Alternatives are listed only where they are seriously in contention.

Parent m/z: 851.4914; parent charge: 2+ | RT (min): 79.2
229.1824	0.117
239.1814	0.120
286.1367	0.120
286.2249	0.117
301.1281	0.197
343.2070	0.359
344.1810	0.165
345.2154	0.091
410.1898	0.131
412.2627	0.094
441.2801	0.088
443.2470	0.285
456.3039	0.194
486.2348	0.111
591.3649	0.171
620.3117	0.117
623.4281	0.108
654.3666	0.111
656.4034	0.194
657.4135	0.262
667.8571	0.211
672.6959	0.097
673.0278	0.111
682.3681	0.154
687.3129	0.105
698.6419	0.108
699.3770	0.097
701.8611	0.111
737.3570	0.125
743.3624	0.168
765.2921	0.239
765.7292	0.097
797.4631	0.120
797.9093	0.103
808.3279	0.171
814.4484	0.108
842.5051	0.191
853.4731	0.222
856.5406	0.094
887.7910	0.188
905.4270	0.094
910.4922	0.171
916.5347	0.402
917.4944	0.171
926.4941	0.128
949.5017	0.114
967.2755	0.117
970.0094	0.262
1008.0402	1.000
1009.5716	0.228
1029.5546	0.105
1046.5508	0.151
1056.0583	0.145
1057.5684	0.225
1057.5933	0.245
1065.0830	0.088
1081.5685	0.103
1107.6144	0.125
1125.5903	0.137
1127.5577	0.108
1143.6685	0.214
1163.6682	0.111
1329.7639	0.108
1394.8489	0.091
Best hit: LGIGAFNLM(ox)LSLLPAR
Conf.: 90%
Modified residues: oxidation on M9
Formula: C78H132N20O20S
Error: +2.1 ppm
Share of listed intensity explained: 14%
Protein match: Tetratricopeptide repeat protein 39B (TTC39B, A0A3Q1M9K0)
Location: 264-279
Protein's organism: Bos taurus
Observed mass: 1700.968 Da
Order not fixed by the main ion series: L1-A5, N7-L8, M9-L10, S11-L13, P14-R16
Peak labels:
229.1824	0.117 unassigned
239.1814	0.120 unassigned
286.1367	0.120 unassigned
286.2249	0.117 unassigned
301.1281	0.197 unassigned
343.2070	0.359 y3
344.1810	0.165 unassigned
345.2154	0.091 unassigned
410.1898	0.131 unassigned
412.2627	0.094 b5
441.2801	0.088 unassigned
443.2470	0.285 unassigned
456.3039	0.194 unassigned
486.2348	0.111 unassigned
591.3649	0.171 unassigned
620.3117	0.117 unassigned
623.4281	0.108 unassigned
654.3666	0.111 unassigned
656.4034	0.194 y6
657.4135	0.262 unassigned
667.8571	0.211 unassigned
672.6959	0.097 unassigned
673.0278	0.111 unassigned
682.3681	0.154 unassigned
687.3129	0.105 unassigned
698.6419	0.108 unassigned
699.3770	0.097 unassigned
701.8611	0.111 unassigned
737.3570	0.125 unassigned
743.3624	0.168 unassigned
765.2921	0.239 unassigned
765.7292	0.097 unassigned
797.4631	0.120 unassigned
797.9093	0.103 unassigned
808.3279	0.171 unassigned
814.4484	0.108 unassigned
842.5051	0.191 unassigned
853.4731	0.222 unassigned
856.5406	0.094 unassigned
887.7910	0.188 unassigned
905.4270	0.094 unassigned
910.4922	0.171 unassigned
916.5347	0.402 y8
917.4944	0.171 unassigned
926.4941	0.128 unassigned
949.5017	0.114 unassigned
967.2755	0.117 unassigned
970.0094	0.262 unassigned
1008.0402	1.000 unassigned
1009.5716	0.228 unassigned
1029.5546	0.105 b10-NH3
1046.5508	0.151 b10
1056.0583	0.145 unassigned
1057.5684	0.225 unassigned
1057.5933	0.245 unassigned
1065.0830	0.088 unassigned
1081.5685	0.103 unassigned
1107.6144	0.125 unassigned
1125.5903	0.137 unassigned
1127.5577	0.108 unassigned
1143.6685	0.214 y10
1163.6682	0.111 unassigned
1329.7639	0.108 unassigned
1394.8489	0.091 unassigned

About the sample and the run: Species: Bos taurus. Experimental condition: material: feces; setting: rewilded free-ranging herd, forest and coastal foraging; extract: microbial cell protein, in-gel tryptic digest. Digestion protease: trypsin. The data come from timsTOF Pro.